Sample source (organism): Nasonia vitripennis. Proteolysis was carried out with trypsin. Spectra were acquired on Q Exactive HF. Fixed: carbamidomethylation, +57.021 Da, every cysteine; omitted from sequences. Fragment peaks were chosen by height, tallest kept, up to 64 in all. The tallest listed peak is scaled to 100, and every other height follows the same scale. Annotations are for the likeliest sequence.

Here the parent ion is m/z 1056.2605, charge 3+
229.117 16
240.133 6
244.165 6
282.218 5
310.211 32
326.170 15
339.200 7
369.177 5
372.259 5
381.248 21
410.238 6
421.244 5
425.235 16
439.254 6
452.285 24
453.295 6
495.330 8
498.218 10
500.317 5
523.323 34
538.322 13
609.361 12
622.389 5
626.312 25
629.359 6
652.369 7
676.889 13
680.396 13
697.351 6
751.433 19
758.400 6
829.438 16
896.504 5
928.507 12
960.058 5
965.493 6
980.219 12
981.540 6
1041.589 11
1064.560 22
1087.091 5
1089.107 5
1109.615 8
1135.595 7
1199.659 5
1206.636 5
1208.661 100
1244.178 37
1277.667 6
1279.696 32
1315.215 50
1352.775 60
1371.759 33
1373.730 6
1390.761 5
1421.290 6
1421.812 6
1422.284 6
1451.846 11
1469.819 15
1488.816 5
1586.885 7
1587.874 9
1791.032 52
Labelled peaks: 229.117: b2, 240.133: internal AAP, 244.165: y2, 310.211: internal PVI, 326.170: b3, 369.177: internal PAAE, 372.259: y3, 381.248: internal PVIA, 425.235: b4, 439.254: internal EPVI, 452.285: internal PVIAA, 498.218: internal PAAEE, 500.317: y4, 523.323: internal PVIAAA, 538.322: b5, 609.361: b6, 626.312: internal PAAEEK, 629.359: y5, 676.889: y12(2+), 680.396: b7, 751.433: b8, 758.400: y6, 829.438: y7, 928.507: y8, 960.058: y17(2+), 980.219: y28(3+), 1041.589: y9, 1089.107: y19(2+), 1199.659: y22-H2O(2+), 1208.661: y22(2+), 1244.178: y23(2+), 1279.696: y24(2+), 1315.215: y25(2+), 1352.775: y12, 1371.759: y26(2+), 1421.290: y27(2+), 1451.846: y13, 1469.819: y28(2+), 1791.032: y16
Candidates:
#1 VEPVIAAAPAAEEKPEIVPTLLVAEEQKPK: 99%
Elemental formula: C144H240N34O45 | Calculated monoisotopic mass: 3165.7537 Da | Mass error: +1.9 ppm | Share of listed intensity explained: 82% | Backbone bonds with an ion: 20 of 29 | Protein match: Uncharacterized protein (A0A7M7IMA8) | Residues: 242-271 | Species: Nasonia vitripennis | Neutral mass: 3165.760 Da